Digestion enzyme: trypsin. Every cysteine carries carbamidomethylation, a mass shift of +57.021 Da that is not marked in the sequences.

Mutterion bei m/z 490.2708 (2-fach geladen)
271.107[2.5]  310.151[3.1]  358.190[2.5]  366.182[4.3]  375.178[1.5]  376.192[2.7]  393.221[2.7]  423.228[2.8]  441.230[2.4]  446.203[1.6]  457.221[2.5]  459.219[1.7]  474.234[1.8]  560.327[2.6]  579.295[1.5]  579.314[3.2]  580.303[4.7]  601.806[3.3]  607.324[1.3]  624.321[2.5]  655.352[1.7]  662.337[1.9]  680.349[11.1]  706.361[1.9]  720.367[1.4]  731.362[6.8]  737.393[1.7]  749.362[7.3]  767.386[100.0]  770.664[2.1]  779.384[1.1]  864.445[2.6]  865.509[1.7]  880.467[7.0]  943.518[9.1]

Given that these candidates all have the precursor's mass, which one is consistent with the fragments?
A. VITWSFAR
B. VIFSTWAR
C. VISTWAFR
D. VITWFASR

It's C: VISTWAFR. For the b and y ions, the match counts are 3 for A, 2 for B, 5 for C and 2 for D.

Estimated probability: 99%
Fragment ions: 376.192: y3-NH3, 393.221: y3, 446.203: internal STWA, 579.295: y4, 662.337: y5-H2O, 680.349: y5, 749.362: y6-H2O, 767.386: y6, 880.467: y7